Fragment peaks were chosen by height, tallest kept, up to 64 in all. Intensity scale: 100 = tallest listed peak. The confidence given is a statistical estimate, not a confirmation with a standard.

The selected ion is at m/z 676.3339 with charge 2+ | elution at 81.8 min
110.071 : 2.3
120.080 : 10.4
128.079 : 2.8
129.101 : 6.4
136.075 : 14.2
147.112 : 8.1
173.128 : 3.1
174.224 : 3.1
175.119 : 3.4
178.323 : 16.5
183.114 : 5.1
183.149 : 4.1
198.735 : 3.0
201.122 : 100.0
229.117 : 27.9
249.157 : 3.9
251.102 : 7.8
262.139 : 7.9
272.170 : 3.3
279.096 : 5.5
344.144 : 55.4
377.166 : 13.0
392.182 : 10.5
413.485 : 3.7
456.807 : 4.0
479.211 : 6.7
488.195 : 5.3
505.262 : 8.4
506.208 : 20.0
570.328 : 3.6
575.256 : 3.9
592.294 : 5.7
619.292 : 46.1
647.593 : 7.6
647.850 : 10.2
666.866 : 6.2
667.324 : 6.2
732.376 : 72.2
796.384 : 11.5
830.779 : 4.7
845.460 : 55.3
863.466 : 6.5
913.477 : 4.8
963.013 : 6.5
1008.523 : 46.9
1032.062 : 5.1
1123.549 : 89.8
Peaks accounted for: 147.11 -> y(1)+ | 262.14 -> y(2)+ | 377.17 -> y(3)+ | 506.21 -> y(4)+ | 619.29 -> y(5)+ | 732.38 -> y(6)+ | 845.46 -> y(7)+ | 1008.52 -> y(8)+ | 1123.55 -> y(9)+ | 229.12 -> b(2)+ | 344.14 -> b(3)+ | 129.10 -> y(1)-H2O+ | 488.20 -> y(4)-H2O+ | 201.12 -> a(2)+ | 667.32 -> precursor-H2O++ | 251.10 -> internal DY-CO | 279.10 -> internal DY | 392.18 -> internal LDY | 505.26 -> internal LDYL | 136.08 -> imm(Y)
Interpretation: DLDYLLLEDDK
Probability correct: 99%
Modified residues: none
Elemental formula: C60H94N12O23
Mass error: -1.6 ppm
Matched intensity: 80%
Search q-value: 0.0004
Precursor neutral mass: 1350.653 Da
Order taken from the database: D1-L2

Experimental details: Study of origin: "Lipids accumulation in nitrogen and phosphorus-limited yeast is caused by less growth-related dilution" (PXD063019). The study covers Yarrowia lipolytica and Rhodotorula toruloides. Conditions of this sample: strain: IFO0880; material: cells; method: label-free data-dependent acquisition, Orbitrap Fusion Lumos. Proteins were cut into peptides with trypsin. Fragmentation | HCD.